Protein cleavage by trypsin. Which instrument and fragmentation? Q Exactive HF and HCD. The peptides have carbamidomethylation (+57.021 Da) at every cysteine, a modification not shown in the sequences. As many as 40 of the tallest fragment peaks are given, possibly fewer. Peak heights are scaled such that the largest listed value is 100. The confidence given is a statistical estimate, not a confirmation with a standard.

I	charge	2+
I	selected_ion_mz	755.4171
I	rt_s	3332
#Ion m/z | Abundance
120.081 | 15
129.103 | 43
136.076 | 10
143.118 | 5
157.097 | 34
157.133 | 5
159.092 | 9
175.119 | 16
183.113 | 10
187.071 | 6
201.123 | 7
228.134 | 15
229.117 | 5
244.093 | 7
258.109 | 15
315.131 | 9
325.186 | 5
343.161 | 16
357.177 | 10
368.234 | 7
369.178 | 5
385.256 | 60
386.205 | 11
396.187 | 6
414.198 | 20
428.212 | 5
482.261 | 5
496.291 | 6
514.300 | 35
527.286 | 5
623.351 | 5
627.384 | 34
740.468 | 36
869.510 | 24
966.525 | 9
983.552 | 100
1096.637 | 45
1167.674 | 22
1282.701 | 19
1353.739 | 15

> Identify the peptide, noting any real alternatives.
  GVADAINELLEPIR (secure, 99%)

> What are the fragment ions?
y8: 983.55
y3: 385.26
y9: 1096.64
a2: 129.10
y6: 740.47
y4: 514.30
b2: 157.10
y5: 627.38
y7: 869.51
y10: 1167.67
b5: 414.20
y11: 1282.70
b4: 343.16
y1: 175.12
internal ADA: 258.11
y12: 1353.74
b3: 228.13
a5: 386.21
internal INE: 357.18
y8-NH3: 966.53
internal NE: 244.09
internal AD: 187.07
b5-H2O: 396.19
y4-H2O: 496.29
internal AINE: 428.21
b6: 527.29